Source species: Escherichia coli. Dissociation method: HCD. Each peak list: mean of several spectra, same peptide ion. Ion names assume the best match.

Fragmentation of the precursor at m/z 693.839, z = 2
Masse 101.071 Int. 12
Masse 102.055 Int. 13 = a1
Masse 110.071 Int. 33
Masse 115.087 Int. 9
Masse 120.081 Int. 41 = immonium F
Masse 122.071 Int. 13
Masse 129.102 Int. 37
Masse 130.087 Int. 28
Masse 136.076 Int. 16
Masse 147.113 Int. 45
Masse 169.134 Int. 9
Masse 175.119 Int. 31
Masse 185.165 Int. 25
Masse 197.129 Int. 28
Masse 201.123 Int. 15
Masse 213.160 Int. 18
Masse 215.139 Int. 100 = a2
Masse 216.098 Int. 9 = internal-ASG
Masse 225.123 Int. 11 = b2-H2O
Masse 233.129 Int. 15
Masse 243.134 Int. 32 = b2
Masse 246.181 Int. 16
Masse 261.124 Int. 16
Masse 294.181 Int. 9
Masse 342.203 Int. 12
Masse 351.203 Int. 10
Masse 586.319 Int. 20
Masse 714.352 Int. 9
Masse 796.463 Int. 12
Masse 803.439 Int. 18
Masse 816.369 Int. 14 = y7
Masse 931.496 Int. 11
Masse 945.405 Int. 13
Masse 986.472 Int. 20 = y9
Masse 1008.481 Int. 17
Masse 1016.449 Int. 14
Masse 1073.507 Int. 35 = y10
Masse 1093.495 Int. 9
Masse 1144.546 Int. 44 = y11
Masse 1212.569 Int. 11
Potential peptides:
#1 ELASGLSC[+57.0215]PVGFK with a sodium ion in place of a proton (+21.982 Da) (unlocalised), probability 90%
Protein: Phospho-2-dehydro-3-deoxyheptonate aldolase, Phe-sensitive (aroG, P0AB91)
Species: Escherichia coli